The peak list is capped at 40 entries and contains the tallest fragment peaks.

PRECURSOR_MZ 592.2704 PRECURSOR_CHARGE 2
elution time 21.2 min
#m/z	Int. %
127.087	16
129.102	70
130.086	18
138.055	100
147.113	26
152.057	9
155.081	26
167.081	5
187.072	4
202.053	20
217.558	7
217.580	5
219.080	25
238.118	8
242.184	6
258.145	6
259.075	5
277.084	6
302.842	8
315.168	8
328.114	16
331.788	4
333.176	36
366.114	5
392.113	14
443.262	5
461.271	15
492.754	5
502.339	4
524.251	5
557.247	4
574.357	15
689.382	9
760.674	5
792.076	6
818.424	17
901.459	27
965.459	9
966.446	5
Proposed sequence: AM[+15.9949]M[+15.9949]EDLKGEK, 99%
Molecular formula: C47H82N12O19S2
Precursor mass error: +0.2 ppm
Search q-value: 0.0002
Neutral mass: 1182.526 Da
Order not fixed by the main ion series: A1-M2, G8-E9
Annotated peaks:
147.113,y1
333.176,y3
461.271,y4
574.357,y5
689.382,y6
818.424,y7
965.459,y8
219.080,b2
366.114,b3
129.102,y1-H2O
130.086,y1-NH3
258.145,y2-H2O
315.168,y3-H2O
443.262,y4-H2O
901.459,y8-CH4SO
155.081,b2-CH4SO
392.113,int M[+15.9949]ED

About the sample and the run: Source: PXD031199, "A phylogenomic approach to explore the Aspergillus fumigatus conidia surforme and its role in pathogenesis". Sample details: material: conidial surface peptides (trypsin shaving); medium: potato dextrose agar. The protease here was trypsin. The spectra were recorded on Q Exactive HF.